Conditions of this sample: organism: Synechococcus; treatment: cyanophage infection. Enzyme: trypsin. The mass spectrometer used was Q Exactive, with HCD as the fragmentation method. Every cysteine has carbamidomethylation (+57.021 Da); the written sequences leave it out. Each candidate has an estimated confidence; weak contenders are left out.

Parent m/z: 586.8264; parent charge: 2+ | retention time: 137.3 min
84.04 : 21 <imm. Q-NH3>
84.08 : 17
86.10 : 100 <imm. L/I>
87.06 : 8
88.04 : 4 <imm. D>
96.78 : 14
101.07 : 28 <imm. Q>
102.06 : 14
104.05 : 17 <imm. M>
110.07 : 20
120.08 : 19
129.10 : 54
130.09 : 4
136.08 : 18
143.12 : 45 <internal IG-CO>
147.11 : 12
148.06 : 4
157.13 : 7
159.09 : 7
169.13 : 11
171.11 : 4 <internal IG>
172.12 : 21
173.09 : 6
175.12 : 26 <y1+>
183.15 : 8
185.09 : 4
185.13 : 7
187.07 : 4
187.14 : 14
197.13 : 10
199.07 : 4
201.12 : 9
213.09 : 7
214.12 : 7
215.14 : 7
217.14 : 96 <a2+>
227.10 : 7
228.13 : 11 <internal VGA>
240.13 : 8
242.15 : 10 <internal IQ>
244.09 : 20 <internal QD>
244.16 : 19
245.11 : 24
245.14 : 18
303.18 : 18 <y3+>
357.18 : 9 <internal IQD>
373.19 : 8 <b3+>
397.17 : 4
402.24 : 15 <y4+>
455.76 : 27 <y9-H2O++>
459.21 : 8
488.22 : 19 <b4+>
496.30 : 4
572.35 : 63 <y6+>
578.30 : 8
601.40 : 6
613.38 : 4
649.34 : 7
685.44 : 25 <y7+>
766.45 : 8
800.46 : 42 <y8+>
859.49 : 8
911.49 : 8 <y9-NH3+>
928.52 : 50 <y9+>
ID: MIQDIGLVGAR
Reliability: near certain
Elemental formula: C50H89N15O15S | Calculated monoisotopic mass: 1171.6383 Da | Error: -0.1 ppm | Matched intensity: 60%